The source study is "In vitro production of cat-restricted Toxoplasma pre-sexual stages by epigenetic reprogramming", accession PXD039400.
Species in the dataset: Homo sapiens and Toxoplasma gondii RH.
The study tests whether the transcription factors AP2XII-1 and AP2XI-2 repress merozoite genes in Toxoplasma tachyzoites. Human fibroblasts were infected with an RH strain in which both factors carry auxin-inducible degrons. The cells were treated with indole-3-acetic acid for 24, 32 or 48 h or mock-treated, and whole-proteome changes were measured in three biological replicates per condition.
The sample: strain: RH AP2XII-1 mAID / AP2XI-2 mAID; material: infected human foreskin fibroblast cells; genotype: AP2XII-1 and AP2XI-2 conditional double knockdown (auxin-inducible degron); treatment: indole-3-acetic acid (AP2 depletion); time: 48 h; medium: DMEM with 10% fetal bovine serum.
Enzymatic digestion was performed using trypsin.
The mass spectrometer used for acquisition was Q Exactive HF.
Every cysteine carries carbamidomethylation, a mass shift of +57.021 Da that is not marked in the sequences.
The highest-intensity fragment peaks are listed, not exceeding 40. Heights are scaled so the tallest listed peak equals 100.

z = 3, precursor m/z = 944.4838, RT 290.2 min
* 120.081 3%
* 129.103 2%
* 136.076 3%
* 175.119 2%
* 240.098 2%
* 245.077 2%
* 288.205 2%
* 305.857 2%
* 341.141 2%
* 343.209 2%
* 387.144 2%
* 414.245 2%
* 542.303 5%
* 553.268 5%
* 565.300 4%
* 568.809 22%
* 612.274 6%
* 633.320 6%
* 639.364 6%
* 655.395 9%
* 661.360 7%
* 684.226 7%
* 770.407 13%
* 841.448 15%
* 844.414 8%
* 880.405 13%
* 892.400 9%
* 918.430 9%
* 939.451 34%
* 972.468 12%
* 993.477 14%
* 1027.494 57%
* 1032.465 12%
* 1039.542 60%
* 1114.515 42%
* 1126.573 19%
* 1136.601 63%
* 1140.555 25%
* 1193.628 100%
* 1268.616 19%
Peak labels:
- immonium F, 120.08
- y1, 175.12
- b2, 245.08
- y3, 343.21
- y4, 414.25
- y5, 542.30
- b6-H2O, 553.27
- y11++, 568.81
- y6, 655.40
- y7, 770.41
- y8, 841.45
- y10, 1039.54
- y11, 1136.60
- b11, 1140.56
- y12, 1193.63
- b12, 1268.62
Putative IDs: {"EDIAAAITHAFQQEIGPPTADIQAPAR": "confident"}
Modifications: none | Molecular formula: C124H195N35O41 | Monoisotopic mass: 2830.4250 Da | Explained intensity: 55% | Bond coverage: 13 of 26 | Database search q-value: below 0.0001 | Observed mass: 2830.430 Da